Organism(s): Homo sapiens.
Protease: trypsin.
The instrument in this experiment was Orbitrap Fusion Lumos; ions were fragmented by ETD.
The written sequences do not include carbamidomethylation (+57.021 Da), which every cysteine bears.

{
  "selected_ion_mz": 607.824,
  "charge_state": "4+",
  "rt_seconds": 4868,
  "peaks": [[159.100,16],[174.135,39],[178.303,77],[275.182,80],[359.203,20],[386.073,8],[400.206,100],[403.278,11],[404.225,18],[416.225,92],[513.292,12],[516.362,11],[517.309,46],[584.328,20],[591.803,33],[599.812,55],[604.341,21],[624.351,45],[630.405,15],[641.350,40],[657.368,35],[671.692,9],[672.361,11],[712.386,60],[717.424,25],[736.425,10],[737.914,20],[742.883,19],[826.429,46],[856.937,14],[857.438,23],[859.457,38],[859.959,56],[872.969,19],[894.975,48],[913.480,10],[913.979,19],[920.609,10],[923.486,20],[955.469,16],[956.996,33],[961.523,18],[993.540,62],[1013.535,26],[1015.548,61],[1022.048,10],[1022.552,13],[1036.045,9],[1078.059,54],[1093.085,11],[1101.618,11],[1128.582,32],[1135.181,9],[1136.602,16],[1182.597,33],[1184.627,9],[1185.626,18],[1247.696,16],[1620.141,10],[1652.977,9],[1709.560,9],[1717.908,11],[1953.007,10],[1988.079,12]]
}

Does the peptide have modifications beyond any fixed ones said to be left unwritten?
The answer is no.

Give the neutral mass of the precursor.
(m/z − 1.00728) × 4 = 2427.267 Da.

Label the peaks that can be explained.
359.203 (y3 +PSR), 416.225 (y4 +G), 657.368 (y7 +GAI), 159.100 (z1 +R), 400.206 (z4 +GPS), 513.292 (z5 +I), 584.328 (z6 +A), 641.350 (z7 +G), 712.386 (z8 +A), 826.429 (z9 +N), 955.469 (z10 +E), 1182.597 (z12 +QV), 591.803 (z12^2), 742.883 (z15^2 +SSK), 856.937 (z17^2 +DI), 913.480 (z18^2 +I), 956.996 (z19^2 +S), 1013.535 (z20^2 +L), 1078.059 (z21^2 +E), 1128.582 (z22^2 +T), 174.135 (c1 +R), 275.182 (c2 +T), 404.225 (c3 +E), 517.309 (c4 +L), 604.341 (c5 +S), 717.424 (c6 +I), 1247.696 (c11), 624.351 (c11^2), 737.914 (c13^2 +QV), 1717.908 (c15 +EN), 859.457 (c15^2), 894.975 (c16^2 +A), 923.486 (c17^2 +G), 1015.548 (c19^2 +AI), 857.438 (z17^2 M+1), 859.959 (c15^2 M+1), 913.979 (z18^2 M+1)

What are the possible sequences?
RTELSIDISSKQVENAGAIGPSR (prob. 99%)

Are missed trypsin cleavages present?
2 skipped, after R1 and K11.

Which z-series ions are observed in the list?
z1, z4, z5, z6, z7, z8, z9, z10, z12, z15, z17, z18, z19, z20, z21 and z22.

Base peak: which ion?
For m/z 400.206, the assignment is z4: the last 4 residues (GPSR), charge 1+.

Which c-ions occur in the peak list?
c1, c2, c3, c4, c5, c6, c11, c13, c15, c16, c17 and c19.